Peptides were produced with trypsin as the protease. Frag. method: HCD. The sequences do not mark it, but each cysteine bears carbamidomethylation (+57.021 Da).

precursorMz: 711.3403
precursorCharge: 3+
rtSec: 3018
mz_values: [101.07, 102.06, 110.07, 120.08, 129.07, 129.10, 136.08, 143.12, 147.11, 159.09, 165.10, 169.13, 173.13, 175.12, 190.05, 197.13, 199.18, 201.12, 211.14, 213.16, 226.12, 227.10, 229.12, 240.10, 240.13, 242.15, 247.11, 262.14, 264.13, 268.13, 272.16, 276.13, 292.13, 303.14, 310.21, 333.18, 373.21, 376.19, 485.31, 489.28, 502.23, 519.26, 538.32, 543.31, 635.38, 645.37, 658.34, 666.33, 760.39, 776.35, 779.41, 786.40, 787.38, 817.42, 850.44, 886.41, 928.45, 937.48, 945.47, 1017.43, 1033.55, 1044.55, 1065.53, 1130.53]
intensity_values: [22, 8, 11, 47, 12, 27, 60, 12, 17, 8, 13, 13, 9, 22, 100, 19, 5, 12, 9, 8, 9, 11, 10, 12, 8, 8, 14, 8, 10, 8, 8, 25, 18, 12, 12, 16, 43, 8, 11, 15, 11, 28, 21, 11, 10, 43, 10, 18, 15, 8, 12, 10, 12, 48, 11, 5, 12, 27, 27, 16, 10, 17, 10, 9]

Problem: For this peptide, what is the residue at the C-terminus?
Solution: K, that is, lysine.

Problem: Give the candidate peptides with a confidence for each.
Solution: QYLDQQQYQSALFWADK (confidence 0.99)

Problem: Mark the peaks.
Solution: 101.07 a1 | 120.08 immonium F | 129.10 y1-H2O | 136.08 immonium Y | 147.11 y1 | 159.09 immonium W | 262.14 y2 | 264.13 a2 | 272.16 int(SAL) | 292.13 b2 | 333.18 y3 | 502.23 b4-H2O | 519.26 y4 | 666.33 y5 | 776.35 b6 | 779.41 y6 | 850.44 y7 | 886.41 b7-H2O | 937.48 y8 | 1065.53 y9

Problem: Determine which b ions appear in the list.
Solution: b2 and b6.